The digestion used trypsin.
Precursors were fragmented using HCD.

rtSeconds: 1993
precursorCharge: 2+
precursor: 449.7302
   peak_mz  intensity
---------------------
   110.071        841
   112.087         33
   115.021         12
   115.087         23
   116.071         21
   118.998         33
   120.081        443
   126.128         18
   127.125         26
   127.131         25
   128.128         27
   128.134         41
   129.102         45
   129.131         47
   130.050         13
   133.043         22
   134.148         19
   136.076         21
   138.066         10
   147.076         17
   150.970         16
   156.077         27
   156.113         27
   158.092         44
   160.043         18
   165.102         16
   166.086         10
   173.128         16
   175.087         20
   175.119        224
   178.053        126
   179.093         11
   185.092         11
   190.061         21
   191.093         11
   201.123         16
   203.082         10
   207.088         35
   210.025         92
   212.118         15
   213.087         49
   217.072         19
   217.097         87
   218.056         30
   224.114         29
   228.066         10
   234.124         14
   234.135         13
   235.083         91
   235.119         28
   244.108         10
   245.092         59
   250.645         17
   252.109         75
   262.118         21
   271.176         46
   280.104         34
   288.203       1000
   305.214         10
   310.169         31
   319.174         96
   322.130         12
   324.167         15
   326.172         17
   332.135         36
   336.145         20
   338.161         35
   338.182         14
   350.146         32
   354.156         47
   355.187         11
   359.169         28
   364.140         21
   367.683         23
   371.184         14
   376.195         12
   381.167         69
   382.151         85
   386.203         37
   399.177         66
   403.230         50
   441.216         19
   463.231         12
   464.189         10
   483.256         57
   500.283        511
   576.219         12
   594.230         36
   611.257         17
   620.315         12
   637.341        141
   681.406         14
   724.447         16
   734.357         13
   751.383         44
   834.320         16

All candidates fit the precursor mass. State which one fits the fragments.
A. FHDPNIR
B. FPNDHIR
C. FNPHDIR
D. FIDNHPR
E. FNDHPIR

FNPHDIR, labeled C.

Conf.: 0.99
Peak assignments:
| m/z | ion |
|---|---|
| 175.119 | y1 |
| 288.203 | y2 |
| 403.230 | y3 |
| 637.341 | y5 |
| 319.174 | y5²⁺ |
| 751.383 | y6 |
| 376.195 | y6²⁺ |
| 262.118 | b2 |
| 359.169 | b3 |
| 611.257 | b5 |
| 158.092 | y1-NH3 |
| 271.176 | y2-NH3 |
| 386.203 | y3-NH3 |
| 620.315 | y5-NH3 |
| 310.169 | y5-H2O²⁺ |
| 734.357 | y6-NH3 |
| 367.683 | y6-NH3²⁺ |
| 244.108 | b2-H2O |
| 245.092 | b2-NH3 |
| 594.230 | b5-NH3 |
| 234.124 | a2 |
| 441.216 | prec-NH3²⁺ |
| 235.119 | internal PH |
| 350.146 | internal PHD |
| 463.231 | internal PHDI |
| 464.189 | internal NPHD |
| 110.071 | immonium H |
| 112.087 | immonium R-NH3 |
| 120.081 | immonium F |